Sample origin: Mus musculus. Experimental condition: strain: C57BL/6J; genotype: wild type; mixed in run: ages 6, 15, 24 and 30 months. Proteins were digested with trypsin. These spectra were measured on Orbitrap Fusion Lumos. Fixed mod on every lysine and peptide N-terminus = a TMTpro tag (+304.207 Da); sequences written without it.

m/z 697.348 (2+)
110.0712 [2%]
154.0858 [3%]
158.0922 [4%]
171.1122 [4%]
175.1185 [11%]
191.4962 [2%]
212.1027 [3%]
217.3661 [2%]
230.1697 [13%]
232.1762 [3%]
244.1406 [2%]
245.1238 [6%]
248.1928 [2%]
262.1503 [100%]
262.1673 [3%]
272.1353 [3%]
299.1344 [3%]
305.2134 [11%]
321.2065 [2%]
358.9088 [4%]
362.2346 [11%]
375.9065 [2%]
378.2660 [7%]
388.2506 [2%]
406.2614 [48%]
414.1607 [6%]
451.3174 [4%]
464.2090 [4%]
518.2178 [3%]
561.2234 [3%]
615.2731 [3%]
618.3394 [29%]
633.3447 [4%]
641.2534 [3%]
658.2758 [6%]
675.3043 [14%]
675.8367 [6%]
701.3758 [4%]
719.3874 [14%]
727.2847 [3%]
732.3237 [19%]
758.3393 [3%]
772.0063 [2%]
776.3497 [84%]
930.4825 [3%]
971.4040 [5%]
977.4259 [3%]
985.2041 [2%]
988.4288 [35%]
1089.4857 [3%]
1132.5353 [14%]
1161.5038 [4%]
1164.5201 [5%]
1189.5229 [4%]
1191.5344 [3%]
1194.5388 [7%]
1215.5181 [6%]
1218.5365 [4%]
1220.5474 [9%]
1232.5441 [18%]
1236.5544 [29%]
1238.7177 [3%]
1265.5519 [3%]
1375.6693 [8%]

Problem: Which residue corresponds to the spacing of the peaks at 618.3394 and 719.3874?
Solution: A difference of 101.0480 is observed; it matches threonine (T), residue mass 101.0477.

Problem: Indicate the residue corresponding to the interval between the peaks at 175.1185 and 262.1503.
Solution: Between the peaks lies a gap of 87.0318, matching serine (S), for which the residue mass is 87.0320.

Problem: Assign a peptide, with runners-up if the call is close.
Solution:
* TPDTPNSDSR - 0.99

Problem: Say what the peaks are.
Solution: [(262.1503, "y2"), (776.3497, "y7"), (406.2614, "b1"), (988.4288, "y9"), (618.3394, "b3"), (675.3043, "y6"), (719.3874, "b4"), (1132.5353, "b8"), (175.1185, "y1"), (305.2134, "tag ion"), (378.2660, "a1"), (245.1238, "y2-17"), (414.1607, "internal PNSD"), (658.2758, "y6-17"), (971.4040, "y9-17"), (158.0922, "y1-17"), (701.3758, "b4-18"), (464.2090, "y4"), (299.1344, "internal PNS"), (758.3393, "y7-18"), (561.2234, "y5-17"), (930.4825, "b6"), (212.1027, "internal PN"), (244.1406, "y2-18")]